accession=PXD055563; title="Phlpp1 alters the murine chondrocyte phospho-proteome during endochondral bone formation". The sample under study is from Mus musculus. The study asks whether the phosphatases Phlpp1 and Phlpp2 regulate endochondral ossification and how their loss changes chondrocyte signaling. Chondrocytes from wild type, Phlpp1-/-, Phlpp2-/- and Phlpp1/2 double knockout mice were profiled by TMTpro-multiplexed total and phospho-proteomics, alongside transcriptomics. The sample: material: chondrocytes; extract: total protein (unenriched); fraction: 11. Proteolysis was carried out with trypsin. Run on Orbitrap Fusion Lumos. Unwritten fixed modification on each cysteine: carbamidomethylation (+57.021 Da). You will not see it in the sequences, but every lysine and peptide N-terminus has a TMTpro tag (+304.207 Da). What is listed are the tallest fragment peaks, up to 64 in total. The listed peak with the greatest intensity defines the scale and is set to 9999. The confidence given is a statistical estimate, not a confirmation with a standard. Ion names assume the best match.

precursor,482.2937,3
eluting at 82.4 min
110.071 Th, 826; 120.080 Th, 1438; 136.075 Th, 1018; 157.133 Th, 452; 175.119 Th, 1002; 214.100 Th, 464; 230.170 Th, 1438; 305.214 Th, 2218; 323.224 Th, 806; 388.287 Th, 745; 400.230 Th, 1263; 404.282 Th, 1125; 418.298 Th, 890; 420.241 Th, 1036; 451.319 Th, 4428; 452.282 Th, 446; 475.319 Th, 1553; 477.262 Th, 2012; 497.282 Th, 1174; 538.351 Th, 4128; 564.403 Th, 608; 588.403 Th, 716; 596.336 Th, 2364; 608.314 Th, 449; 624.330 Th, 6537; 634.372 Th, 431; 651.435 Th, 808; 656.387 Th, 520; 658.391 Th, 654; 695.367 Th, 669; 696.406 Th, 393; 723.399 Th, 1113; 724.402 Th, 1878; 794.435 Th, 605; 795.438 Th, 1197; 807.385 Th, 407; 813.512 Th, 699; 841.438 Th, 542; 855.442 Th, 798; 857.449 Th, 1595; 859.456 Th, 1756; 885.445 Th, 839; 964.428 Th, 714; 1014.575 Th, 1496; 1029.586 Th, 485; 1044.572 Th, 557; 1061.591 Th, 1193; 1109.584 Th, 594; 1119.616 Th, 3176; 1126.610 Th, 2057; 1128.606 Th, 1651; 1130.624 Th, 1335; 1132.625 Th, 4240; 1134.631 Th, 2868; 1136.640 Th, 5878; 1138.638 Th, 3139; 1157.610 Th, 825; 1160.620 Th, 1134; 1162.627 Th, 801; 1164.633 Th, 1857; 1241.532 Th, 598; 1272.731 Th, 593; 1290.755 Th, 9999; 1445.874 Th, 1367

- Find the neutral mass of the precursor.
  Applying (m/z − 1.00728) × 3 yields 1443.859 Da.

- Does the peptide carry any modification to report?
  No modifications to list.

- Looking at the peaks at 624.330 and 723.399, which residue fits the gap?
  Gap: 99.069 | Match: valine (V) | Residue mass: 99.068

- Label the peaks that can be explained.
  y1 +K = 451.319, y2 +S = 538.351, y3 +L = 651.435, b1 +D = 420.241, b2 +G = 477.262, b3 +F = 624.330, b4 +V = 723.399, b5 +A = 794.435, a3 = 596.336, immonium F = 120.080, tag ion = 305.214

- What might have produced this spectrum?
  DGFVALSK
Estimated probability: 99%

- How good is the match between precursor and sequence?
  Since the calculated m/z is 482.2934, the error works out to +0.7 ppm.

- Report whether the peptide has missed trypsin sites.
  No missed cleavages.